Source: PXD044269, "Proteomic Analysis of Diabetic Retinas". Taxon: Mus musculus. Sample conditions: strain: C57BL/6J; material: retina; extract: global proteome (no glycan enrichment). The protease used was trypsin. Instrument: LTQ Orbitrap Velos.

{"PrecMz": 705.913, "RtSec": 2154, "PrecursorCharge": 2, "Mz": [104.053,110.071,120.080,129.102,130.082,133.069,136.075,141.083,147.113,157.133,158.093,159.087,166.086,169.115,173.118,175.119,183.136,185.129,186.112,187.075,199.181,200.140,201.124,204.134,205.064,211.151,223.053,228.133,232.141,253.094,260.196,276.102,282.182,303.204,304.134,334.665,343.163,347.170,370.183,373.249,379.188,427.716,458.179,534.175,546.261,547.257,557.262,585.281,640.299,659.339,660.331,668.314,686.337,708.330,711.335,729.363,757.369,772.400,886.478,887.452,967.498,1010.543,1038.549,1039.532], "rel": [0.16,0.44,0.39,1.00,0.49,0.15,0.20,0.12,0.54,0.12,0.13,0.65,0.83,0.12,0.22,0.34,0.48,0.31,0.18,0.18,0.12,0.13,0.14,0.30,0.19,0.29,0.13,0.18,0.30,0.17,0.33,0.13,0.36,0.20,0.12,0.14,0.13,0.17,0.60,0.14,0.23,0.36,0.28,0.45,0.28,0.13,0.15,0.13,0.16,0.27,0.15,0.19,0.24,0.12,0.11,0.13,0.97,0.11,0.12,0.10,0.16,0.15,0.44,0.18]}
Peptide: M[+15.9949]GLWVT[-18.0106]APIALLK
Conf.: 70%
Next best: n/a
Explained peaks: 147.113 = y1, 260.196 = y2, 205.064 = b2, 686.337 = b6, 757.369 = b7, 967.498 = b9, 1038.549 = b10, 129.102 = y1-H2O, 585.281 = b5-H2O, 668.314 = b6-H2O, 1010.543 = a10, 104.053 = imm M